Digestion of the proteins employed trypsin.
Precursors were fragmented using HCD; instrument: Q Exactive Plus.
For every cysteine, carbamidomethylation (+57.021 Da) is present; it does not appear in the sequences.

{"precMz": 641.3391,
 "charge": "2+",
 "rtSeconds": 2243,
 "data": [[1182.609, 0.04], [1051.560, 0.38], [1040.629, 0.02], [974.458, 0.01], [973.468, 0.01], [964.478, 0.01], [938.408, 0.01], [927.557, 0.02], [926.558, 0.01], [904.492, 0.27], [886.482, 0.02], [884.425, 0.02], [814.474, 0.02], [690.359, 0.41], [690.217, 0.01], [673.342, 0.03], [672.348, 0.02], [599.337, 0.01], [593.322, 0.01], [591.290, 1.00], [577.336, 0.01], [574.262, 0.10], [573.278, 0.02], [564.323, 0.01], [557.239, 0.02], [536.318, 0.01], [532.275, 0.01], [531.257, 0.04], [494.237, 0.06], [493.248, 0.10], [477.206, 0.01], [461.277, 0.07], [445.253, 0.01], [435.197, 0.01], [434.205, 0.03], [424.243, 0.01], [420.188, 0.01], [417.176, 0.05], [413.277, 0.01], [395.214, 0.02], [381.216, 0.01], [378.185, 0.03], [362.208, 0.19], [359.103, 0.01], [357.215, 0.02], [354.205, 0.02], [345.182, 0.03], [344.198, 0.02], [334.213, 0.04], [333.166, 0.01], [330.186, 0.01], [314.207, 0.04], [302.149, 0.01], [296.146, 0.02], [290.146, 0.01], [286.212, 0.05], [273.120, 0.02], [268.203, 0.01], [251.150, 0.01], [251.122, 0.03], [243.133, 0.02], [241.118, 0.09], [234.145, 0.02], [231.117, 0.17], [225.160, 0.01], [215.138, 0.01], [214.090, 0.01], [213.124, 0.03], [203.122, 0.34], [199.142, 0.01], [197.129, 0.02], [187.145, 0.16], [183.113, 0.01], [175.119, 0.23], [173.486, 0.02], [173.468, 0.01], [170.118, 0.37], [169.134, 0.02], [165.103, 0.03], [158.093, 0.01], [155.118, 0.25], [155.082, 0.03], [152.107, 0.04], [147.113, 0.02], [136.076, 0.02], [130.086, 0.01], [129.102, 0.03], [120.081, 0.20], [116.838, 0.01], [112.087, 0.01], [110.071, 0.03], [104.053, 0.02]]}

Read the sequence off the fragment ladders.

The neutral mass is 1280.664 Da for the 2+ precursor at m/z 641.3391.

The y series is read from the C-terminus and starts from water plus a proton (19.018):
y1 175.119: +156.101 = R
y2 290.146: +115.027 = D
y4 494.237: +204.091 = perhaps F + G (order unknown)
y5 591.290: +97.053 = P
y6 690.359: +99.069 = V
y ion 904.492: +214.133 = perhaps L/I + T (order unknown)
y ion 1051.560: +147.068 = F
y ion 1182.609: +131.049 = M
Last y ion to whole peptide (MH+): 99.06 = V

The b ions, taken from the N-terminus, build up from a proton (1.007):
b2 231.117: +230.110 = perhaps E + T, or M + V (order unknown)
b3 378.185: +147.068 = F

These steps get as far as VMF[gap 214.133]VP[gap 204.091]DR, leaving the gaps open.

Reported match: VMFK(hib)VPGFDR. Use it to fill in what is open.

- K(hib): calculated 214.132, observed 214.133
- GF: calculated 204.090, observed 204.091
Peptide mass: 1280.659 Da (calculated).

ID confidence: 90%
Assignments: 175.12 is y1, 290.15 is y2, 494.24 is y4, 591.29 is y5, 296.15 is y5++, 690.36 is y6, 904.49 is y7, 1051.56 is y8, 1182.61 is y9, 231.12 is b2, 378.19 is b3, 158.09 is y1-NH3, 273.12 is y2-NH3, 420.19 is y3-NH3, 477.21 is y4-NH3, 573.28 is y5-H2O, 574.26 is y5-NH3, 672.35 is y6-H2O, 886.48 is y7-H2O, 203.12 is a2, 155.08 is internal PG, 169.13 is internal VP-CO, 197.13 is internal VP, 286.21 is internal K(hib)V-CO, 302.15 is internal PGF, 314.21 is internal K(hib)V, 334.21 is internal FK(hib)-CO, 362.21 is internal FK(hib), 417.18 is internal PGFD, 461.28 is internal FK(hib)V, 493.25 is internal MFK(hib), 104.05 is imm M, 112.09 is imm R-NH3, 120.08 is imm F